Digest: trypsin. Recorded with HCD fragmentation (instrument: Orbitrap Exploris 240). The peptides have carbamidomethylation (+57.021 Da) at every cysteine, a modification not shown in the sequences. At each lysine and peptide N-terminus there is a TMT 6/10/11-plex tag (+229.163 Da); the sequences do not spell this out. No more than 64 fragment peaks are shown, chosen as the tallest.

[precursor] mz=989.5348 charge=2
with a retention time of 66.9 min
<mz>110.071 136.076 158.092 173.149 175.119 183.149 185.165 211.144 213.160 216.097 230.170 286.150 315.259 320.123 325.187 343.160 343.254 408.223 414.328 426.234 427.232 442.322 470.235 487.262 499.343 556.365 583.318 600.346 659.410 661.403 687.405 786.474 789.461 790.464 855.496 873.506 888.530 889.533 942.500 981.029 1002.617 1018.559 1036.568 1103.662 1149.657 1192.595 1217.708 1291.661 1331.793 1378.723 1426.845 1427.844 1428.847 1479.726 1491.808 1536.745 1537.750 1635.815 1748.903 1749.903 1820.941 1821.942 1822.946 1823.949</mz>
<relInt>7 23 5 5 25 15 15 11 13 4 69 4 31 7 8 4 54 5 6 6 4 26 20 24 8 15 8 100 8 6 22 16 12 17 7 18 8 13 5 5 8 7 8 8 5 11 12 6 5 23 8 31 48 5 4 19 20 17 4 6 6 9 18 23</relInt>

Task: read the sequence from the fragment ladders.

The neutral mass is 1977.055 Da for the 2+ precursor at m/z 989.5348.

From the C-terminus, the y series, with water plus one proton (19.018) as its origin:
y1 175.119: +156.101 = R
y? 487.262: +312.143 = a gap (residues unknown)
y? 600.346: +113.084 = L/I
y? 942.500: +342.154 = a gap (residues unknown)
y? 1192.595: +250.095 = maybe S + Y; order not shown
y? 1291.661: +99.066 = V
y? 1479.726: +188.065 = maybe G + M, or S + T; order not shown
y? 1536.745: +57.019 = G
y? 1635.815: +99.070 = V
Gap between the last y ion and the whole peptide (MH+): 342.25 = L/I with the terminal +229.16

The b ladder begins at 1.007 (a proton) and is read from the N-terminus:
b1 343.254: +342.247 = L/I with the terminal +229.16
b2 442.322: +99.068 = V
b3 499.343: +57.021 = G
b4 556.365: +57.022 = G
b5 687.405: +131.040 = M
b6 786.474: +99.069 = V
b7 873.506: +87.032 = S
b8 1036.568: +163.062 = Y
b9 1149.657: +113.089 = L/I
b11 1378.723: +229.066 = maybe D + N; order not shown
b12 1491.808: +113.085 = L/I

Partial sequence: LVGGMVSYL<gap 229.066>L<gap 312.143>R. L stands for leucine or isoleucine, which have the same mass.

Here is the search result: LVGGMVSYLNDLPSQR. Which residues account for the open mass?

229.066 Da is ND, whose residues add up to 229.070.
312.143 Da is PSQ, whose residues add up to 312.143.
The whole peptide comes to 1977.056 Da, against 1977.055 measured.

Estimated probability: 99%
Identified fragments:
136.076  imm Y
158.092  y1-NH3
175.119  y1
183.149  internal-LP-CO
211.144  internal-LP
216.097  internal-SQ
230.170  whole tag
286.150  y2-NH3
315.259  a1
343.160  internal-LND
343.254  b1
414.328  a2
426.234  internal-LPSQ
442.322  b2
470.235  y4-NH3
487.262  y4
499.343  b3
556.365  b4
583.318  y5-NH3
600.346  y5
659.410  a5
687.405  b5
786.474  b6
855.496  b7-H2O
873.506  b7
942.500  y8
981.029  precursor-NH3++
1018.559  b8-H2O
1036.568  b8
1149.657  b9
1192.595  y10
1291.661  y11
1378.723  b11
1479.726  y13
1491.808  b12
1536.745  y14
1537.750  y14 13C
1635.815  y15